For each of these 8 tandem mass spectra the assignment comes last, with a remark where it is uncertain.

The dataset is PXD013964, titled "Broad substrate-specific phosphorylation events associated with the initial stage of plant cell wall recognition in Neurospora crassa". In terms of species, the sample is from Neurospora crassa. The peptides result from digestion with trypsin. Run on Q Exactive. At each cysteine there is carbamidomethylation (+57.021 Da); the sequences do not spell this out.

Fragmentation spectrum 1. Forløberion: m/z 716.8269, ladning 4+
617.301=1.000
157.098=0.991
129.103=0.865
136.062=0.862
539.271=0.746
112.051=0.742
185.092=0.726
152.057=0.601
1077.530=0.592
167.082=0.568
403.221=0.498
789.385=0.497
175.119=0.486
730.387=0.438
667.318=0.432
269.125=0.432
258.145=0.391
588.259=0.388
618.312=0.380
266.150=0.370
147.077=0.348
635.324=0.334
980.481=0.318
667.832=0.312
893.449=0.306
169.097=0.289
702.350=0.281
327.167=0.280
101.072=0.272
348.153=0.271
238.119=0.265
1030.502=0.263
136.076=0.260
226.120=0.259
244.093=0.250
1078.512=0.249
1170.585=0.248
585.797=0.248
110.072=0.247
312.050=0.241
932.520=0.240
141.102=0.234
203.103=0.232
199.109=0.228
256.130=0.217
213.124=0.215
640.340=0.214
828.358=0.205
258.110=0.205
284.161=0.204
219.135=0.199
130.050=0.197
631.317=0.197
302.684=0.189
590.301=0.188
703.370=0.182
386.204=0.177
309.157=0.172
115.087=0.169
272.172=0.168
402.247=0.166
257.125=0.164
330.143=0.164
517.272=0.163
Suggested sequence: PSATTAS(ph)TNGANGASASPAPGNLSANDNIR
How sure: 25%
Alternative assignments: PSATT(ph)ASTNGANGASASPAPGNLSANDNIR (prob. 20%); PSAT(ph)TASTNGANGASASPAPGNLSANDNIR (prob. 15%); PSATTAST(ph)NGANGASASPAPGNLSANDNIR (prob. 10%); none of these (prob. 30%)
Same sequence; the site is what is uncertain.
Measured neutral mass: 2863.278 Da
Identified fragments under the best match: 157.098 is a2, 185.092 is b2, 167.082 is b2-H2O, 789.385 is y7, 175.119 is y1, 269.125 is int. PGN, 266.150 is int. PAP, 702.350 is y6, 327.167 is int. ASPA, 238.119 is b3-H2O, 226.120 is int. APG, 1170.585 is y11, 585.797 is y11²⁺, 256.130 is b3, 631.317 is y5, 386.204 is int. NLSA, 402.247 is y3, 330.143 is int. NGAS, 517.272 is y4

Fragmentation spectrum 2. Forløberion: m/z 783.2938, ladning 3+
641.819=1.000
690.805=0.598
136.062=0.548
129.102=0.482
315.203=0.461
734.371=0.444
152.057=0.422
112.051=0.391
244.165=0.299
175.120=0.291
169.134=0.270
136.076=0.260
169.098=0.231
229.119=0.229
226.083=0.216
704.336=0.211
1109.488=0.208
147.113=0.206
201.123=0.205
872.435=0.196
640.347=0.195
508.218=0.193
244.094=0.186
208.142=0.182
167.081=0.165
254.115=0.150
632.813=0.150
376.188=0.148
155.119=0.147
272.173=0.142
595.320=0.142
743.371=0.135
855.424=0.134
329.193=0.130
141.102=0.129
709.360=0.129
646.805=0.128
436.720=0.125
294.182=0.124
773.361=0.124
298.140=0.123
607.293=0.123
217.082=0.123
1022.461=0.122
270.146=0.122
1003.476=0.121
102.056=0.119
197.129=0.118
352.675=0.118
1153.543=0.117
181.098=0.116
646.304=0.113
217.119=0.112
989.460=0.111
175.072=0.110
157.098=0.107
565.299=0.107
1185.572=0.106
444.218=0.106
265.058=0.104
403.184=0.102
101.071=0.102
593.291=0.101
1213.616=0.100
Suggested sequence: GSSS(ph)NMYQGGGGSGAVS(ph)PVDM(ox)AR
How sure: 30%
Alternative assignments: GSSSNMYQGGGGS(ph)GAVS(ph)PVDM(ox)AR (prob. 20%); GSS(ph)SNMYQGGGGSGAVS(ph)PVDM(ox)AR (prob. 20%); GS(ph)SSNMYQGGGGSGAVS(ph)PVDM(ox)AR (prob. 20%)
Same sequence; the site is what is uncertain.
Measured neutral mass: 2346.860 Da
Identified fragments under the best match: 175.120 is y1, 136.076 is immonium Y, 704.336 is y6, 872.435 is y8-H3PO4, 640.347 is y6-CH4SO, 508.218 is y4, 329.193 is y3-CH4SO, 436.720 is y8-H3PO4²⁺, 773.361 is y7-H3PO4, 607.293 is y5, 352.675 is y6²⁺, 101.071 is immonium Q

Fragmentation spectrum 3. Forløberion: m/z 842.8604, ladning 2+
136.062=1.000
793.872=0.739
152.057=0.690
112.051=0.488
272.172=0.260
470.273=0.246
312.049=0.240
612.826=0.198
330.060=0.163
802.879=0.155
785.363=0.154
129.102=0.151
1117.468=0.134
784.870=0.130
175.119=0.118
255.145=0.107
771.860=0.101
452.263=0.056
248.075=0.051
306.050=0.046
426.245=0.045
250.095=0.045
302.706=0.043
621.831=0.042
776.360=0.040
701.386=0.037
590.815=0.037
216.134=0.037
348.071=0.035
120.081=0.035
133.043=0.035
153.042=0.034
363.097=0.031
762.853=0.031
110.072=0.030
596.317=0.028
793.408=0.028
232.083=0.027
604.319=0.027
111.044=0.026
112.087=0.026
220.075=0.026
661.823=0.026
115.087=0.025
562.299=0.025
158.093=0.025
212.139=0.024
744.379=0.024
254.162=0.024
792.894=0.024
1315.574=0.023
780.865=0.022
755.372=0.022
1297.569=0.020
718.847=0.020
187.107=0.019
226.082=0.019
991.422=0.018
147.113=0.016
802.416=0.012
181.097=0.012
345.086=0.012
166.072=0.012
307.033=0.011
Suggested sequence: CSDTSGLNRGS(ph)PTPR
How sure: 98%
Measured neutral mass: 1683.706 Da
Identified fragments: 793.872 is precursor-H3PO4²⁺, 272.172 is y2, 470.273 is y4, 612.826 is y12-H3PO4²⁺, 1117.468 is b11-H3PO4, 175.119 is y1, 255.145 is y2-NH3, 452.263 is y4-H2O, 133.043 is a1, 363.097 is b3, 596.317 is y6-H3PO4, 112.087 is immonium R-NH3, 220.075 is a2, 562.299 is y11-H3PO4²⁺, 158.093 is y1-NH3, 254.162 is y2-H2O, 1315.574 is b13-H3PO4, 991.422 is b9, 345.086 is b3-H2O

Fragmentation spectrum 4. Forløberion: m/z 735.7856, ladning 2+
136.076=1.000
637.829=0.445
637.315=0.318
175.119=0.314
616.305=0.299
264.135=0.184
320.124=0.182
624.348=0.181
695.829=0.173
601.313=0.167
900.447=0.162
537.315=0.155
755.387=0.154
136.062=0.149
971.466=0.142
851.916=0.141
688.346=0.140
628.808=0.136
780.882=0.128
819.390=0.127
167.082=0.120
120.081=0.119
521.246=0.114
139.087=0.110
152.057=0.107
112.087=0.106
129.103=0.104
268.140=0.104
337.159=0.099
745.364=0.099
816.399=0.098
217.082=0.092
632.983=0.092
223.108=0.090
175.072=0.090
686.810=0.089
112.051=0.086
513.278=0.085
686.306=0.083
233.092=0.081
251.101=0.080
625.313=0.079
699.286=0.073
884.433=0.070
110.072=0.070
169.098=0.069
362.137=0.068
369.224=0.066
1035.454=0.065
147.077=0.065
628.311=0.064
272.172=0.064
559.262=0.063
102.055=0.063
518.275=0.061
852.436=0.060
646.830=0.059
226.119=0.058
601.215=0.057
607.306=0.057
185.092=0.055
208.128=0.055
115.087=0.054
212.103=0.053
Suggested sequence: SSYSEMSPLM(ox)S(ph)R
How sure: 95%
Measured neutral mass: 1469.557 Da
Identified fragments: 136.076 is immonium Y, 175.119 is y1, 320.124 is b3-H2O, 601.313 is y5-H3PO4, 688.346 is y6-H3PO4, 819.390 is y7-H3PO4, 112.087 is immonium R-NH3, 175.072 is b2, 686.810 is precursor-H3PO4²⁺, 699.286 is y5, 1035.454 is y9-H3PO4, 147.077 is a2, 102.055 is immonium E

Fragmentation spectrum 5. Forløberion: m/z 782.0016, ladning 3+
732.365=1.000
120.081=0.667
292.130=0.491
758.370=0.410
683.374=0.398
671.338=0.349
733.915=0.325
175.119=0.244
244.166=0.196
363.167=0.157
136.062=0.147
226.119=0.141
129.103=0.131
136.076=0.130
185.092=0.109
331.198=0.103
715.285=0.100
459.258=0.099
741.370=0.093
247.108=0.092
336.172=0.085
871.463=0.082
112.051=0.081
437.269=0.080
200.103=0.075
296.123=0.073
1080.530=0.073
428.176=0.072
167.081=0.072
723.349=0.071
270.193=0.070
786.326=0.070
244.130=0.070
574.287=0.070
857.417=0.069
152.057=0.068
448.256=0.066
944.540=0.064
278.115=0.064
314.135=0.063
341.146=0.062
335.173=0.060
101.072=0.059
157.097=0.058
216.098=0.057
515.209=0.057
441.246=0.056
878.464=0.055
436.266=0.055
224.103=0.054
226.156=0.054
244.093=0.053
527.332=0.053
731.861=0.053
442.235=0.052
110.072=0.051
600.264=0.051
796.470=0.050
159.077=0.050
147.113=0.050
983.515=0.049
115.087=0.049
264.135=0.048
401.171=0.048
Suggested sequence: SGFAPSESAQDASS(ph)ALSPDQSPK
How sure: 40%
Alternative assignments: SGFAPSESAQDAS(ph)SALSPDQSPK (prob. 35%); SGFAPSES(ph)AQDASSALSPDQSPK (prob. 10%); SGFAPS(ph)ESAQDASSALSPDQSPK (prob. 5%)
Same sequence; the site is what is uncertain.
Measured neutral mass: 2342.983 Da
Identified fragments under the best match: 120.081 is immonium F, 292.130 is b3, 758.370 is y7, 671.338 is y6, 244.166 is y2, 363.167 is b4, 129.103 is y1-H2O, 331.198 is y3, 459.258 is y4, 336.172 is y6²⁺, 296.123 is int. PSE-H2O, 428.176 is int. SPDQ, 574.287 is y5, 314.135 is int. PSE, 341.146 is int. PDQ, 335.173 is a4, 101.072 is immonium Q, 157.097 is y3-H2O²⁺, 441.246 is y4-H2O, 226.156 is y2-H2O, 442.235 is y4-NH3, 600.264 is int. PSESAQ, 147.113 is y1, 264.135 is a3, 401.171 is int. PSES

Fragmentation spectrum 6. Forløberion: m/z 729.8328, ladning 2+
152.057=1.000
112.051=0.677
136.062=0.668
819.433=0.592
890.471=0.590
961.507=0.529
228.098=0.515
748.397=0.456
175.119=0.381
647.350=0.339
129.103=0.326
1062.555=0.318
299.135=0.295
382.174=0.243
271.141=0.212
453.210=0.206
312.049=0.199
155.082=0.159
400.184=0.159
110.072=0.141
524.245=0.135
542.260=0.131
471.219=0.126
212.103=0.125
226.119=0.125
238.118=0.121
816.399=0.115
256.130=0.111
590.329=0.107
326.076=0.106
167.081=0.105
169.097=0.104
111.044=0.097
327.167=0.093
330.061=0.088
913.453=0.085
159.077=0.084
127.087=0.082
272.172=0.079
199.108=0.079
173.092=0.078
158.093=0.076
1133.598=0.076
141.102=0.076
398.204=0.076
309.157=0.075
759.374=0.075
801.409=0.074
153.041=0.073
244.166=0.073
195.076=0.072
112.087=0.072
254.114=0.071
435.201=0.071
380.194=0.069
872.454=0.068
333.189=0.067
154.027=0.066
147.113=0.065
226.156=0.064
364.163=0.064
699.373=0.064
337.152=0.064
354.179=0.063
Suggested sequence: SGT(ph)ATAAATGGSLGTR
How sure: 55%
Alternative assignments: S(ph)GTATAAATGGSLGTR (prob. 40%)
Same sequence; the site is what is uncertain.
Measured neutral mass: 1457.651 Da
Identified fragments under the best match: 819.433 is y9, 890.471 is y10, 961.507 is y11, 228.098 is b3-H3PO4, 748.397 is y8, 175.119 is y1, 647.350 is y7, 1062.555 is y12, 299.135 is b4-H3PO4, 155.082 is int. AT-H2O, 400.184 is b5-H3PO4, 542.260 is b7-H3PO4, 471.219 is b6-H3PO4, 590.329 is y6, 326.076 is b3, 159.077 is int. TG, 173.092 is int. AT, 158.093 is y1-NH3, 1133.598 is y13, 112.087 is immonium R-NH3, 872.454 is y10-H2O, 333.189 is y3

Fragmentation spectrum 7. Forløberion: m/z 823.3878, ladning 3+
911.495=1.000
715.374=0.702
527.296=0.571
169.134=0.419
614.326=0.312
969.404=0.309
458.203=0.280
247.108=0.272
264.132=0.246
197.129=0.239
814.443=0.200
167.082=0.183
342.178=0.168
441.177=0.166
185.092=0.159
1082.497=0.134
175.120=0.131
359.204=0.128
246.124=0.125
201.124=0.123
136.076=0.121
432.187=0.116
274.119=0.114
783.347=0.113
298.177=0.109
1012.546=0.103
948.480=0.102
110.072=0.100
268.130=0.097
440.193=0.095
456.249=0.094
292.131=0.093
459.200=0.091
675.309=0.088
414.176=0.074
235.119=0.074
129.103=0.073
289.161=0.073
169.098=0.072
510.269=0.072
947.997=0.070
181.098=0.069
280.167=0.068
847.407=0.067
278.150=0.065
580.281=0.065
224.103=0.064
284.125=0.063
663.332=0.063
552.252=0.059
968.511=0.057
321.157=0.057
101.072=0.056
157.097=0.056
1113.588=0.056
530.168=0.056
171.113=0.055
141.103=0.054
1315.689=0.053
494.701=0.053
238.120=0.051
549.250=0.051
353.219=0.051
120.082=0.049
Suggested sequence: QYTT(ph)PPHTFTTTTPVTSPAPSR
How sure: 85%
Alternative assignments: QYT(ph)TPPHTFTTTTPVTSPAPSR (prob. 10%)
Same sequence; the site is what is uncertain.
Measured neutral mass: 2467.142 Da
Identified fragments under the best match: 911.495 is y9, 715.374 is y7, 527.296 is y5, 169.134 is int. PV-CO, 614.326 is y6, 264.132 is a2, 197.129 is int. PV, 814.443 is y8, 167.082 is int. SP-H2O, 342.178 is y3-NH3, 185.092 is int. SP, 175.120 is y1, 359.204 is y3, 201.124 is int. VT, 136.076 is immonium Y, 274.119 is b2-H2O, 298.177 is int. TPV, 1012.546 is y10, 110.072 is immonium H, 456.249 is y9²⁺, 292.131 is b2, 235.119 is int. PH, 169.098 is int. PA, 510.269 is y5-NH3, 947.997 is y18²⁺, 280.167 is int. TPV-H2O, 101.072 is a1, 157.097 is int. SP-CO, 1113.588 is y11, 141.103 is int. PA-CO, 1315.689 is y13, 494.701 is b8-H2O²⁺, 120.082 is immonium F

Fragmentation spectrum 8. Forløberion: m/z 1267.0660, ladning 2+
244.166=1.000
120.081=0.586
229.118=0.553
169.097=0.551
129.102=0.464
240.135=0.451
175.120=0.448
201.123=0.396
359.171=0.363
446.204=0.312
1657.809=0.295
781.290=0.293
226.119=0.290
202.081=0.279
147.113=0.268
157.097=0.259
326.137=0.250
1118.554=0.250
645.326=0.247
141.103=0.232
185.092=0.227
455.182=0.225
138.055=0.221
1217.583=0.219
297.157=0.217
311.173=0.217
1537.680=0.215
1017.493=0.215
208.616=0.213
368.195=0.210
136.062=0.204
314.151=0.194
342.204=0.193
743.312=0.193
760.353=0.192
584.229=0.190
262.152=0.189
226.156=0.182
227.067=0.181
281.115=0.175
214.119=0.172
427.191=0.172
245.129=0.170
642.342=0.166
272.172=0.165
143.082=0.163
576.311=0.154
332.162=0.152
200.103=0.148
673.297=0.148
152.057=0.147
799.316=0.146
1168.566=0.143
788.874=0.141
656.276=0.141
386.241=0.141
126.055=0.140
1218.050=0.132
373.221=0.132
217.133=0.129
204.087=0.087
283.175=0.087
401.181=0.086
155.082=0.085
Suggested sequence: SPFNSSASPAGSGAVTSGLDS(ph)SNLSR
How sure: 75%
Alternative assignments: SPFNSSASPAGSGAVTSGLDSS(ph)NLSR (prob. 10%); none of these (prob. 15%)
Same sequence; the site is what is uncertain.
Measured neutral mass: 2532.117 Da
Identified fragments under the best match: 120.081 is immonium F, 175.120 is y1, 359.171 is int. PFN, 446.204 is b4, 1657.809 is b19-H2O, 226.119 is int. PAG, 202.081 is int. GSG, 157.097 is a2, 1118.554 is y11-H3PO4, 645.326 is y6-H3PO4, 185.092 is b2, 1017.493 is y10-H3PO4, 314.151 is b3-H2O, 743.312 is y6, 760.353 is y7-H3PO4, 262.152 is y2, 245.129 is y2-NH3, 576.311 is y5, 332.162 is b3, 673.297 is b7-H2O